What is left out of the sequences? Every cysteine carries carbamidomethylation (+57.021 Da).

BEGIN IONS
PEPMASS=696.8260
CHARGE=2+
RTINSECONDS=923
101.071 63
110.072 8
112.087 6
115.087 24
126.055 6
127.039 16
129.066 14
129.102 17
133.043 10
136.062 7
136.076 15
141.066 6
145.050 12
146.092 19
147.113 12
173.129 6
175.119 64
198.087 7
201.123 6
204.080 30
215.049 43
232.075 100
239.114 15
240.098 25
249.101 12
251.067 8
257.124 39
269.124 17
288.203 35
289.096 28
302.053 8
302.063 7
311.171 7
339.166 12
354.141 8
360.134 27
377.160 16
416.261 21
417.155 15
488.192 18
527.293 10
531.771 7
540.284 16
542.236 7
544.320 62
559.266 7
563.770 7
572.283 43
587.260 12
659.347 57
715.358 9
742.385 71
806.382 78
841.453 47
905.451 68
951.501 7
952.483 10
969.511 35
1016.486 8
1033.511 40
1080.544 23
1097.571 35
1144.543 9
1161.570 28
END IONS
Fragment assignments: 101.071 imm. Q | 112.087 imm. R-17 | 133.043 imm. C(cam) | 175.119 y1 | 204.080 a2 | 232.075 b2 | 257.124 internal QQ | 288.203 y2 | 289.096 internal CQ | 360.134 b3 | 416.261 y3 | 417.155 internal CQQ | 488.192 b4 | 527.293 y4-17 | 544.320 y4 | 559.266 a5 | 572.283 y9-18^2+ | 587.260 b5 | 659.347 y5 | 742.385 y6-64 | 806.382 y6 | 841.453 y7-64 | 905.451 y7 | 969.511 y8-64 | 1016.486 y8-17 | 1033.511 y8 | 1097.571 y9-64 | 1144.543 y9-17 | 1161.570 y9
Sequences that fit:
1. ACQQVM[+15.9949]DQQLR: confident, 99%
Molecular formula: C54H93N19O20S2
Mass error: +6.4 ppm
Explained intensity: 71%
Bonds covered: 9 of 10
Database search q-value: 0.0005
Measured neutral mass: 1391.637 Da

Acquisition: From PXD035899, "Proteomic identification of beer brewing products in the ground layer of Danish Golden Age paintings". Palaeoproteomic analysis of the ground layer of canvas paintings from the Danish Golden Age, to identify the protein-based materials used. Samples from ten paintings were digested and measured by LC-MS/MS alongside laboratory blanks, and the data were also processed with a metabolomics workflow. The enzyme used for digestion was trypsin. Spectra were recorded on Q Exactive HF using HCD fragmentation.